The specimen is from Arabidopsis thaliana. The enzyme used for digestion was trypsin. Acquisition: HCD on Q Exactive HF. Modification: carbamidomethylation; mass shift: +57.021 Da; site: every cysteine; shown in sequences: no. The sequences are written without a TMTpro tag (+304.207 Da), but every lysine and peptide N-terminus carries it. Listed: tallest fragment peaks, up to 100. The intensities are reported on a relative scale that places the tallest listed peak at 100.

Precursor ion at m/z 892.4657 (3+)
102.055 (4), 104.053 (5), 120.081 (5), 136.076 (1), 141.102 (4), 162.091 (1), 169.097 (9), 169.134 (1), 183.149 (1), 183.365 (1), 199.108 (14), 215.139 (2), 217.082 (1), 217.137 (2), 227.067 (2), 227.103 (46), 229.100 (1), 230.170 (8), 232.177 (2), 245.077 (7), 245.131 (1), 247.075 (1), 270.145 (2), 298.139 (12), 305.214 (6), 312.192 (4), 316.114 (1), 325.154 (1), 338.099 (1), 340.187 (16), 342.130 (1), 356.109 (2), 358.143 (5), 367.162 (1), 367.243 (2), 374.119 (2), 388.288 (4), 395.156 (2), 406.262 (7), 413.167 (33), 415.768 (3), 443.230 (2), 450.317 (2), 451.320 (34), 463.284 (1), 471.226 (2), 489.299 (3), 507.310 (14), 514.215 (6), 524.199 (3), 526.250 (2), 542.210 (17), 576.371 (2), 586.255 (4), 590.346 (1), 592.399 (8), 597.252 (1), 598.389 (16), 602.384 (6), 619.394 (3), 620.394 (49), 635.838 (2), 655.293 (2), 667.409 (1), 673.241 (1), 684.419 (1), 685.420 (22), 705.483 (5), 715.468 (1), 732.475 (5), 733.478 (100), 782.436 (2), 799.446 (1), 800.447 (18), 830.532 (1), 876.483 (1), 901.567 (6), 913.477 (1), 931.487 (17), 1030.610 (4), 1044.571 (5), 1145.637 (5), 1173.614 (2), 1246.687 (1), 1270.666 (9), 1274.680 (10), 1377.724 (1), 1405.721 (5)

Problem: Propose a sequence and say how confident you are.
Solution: TTILPAEDEMPEIMDSFK (confidence 99%)

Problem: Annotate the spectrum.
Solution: y1+ at 451.320; y2+ at 598.389; y3+ at 685.420; y4+ at 800.447; y5+ at 931.487; y6+ at 1044.571; y7+ at 1173.614; y8+ at 1270.666; y8++ at 635.838; b1+ at 406.262; b2+ at 507.310; b3+ at 620.394; b4+ at 733.478; b5+ at 830.532; b6+ at 901.567; b7+ at 1030.610; b8+ at 1145.637; b9+ at 1274.680; b10+ at 1405.721; y3-H2O+ at 667.409; y4-H2O+ at 782.436; y5-H2O+ at 913.477; b2-H2O+ at 489.299; b3-H2O+ at 602.384; b4-H2O+ at 715.468; a3+ at 592.399; a4+ at 705.483; a9+ at 1246.687; a10+ at 1377.724; int PA-CO at 141.102; int PA at 169.097; int PE-CO at 199.108; int TI at 215.139; int ED-CO at 217.082; int IM-CO at 217.137; int ED-H2O at 227.067; int PE at 227.103; int MP at 229.100; int ED at 245.077; int IM at 245.131; int MD at 247.075; int PAE at 298.139; int AED at 316.114; int PEI at 340.187; int EDE-H2O at 356.109; int EMP at 358.143; int EDE at 374.119; int PAED at 413.167; int MPEI at 471.226; int PAEDE at 542.210; int PEIMD at 586.255; immonium E at 102.055; immonium M at 104.053; immonium F at 120.081; whole tag at 305.214

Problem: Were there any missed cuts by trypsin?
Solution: None present.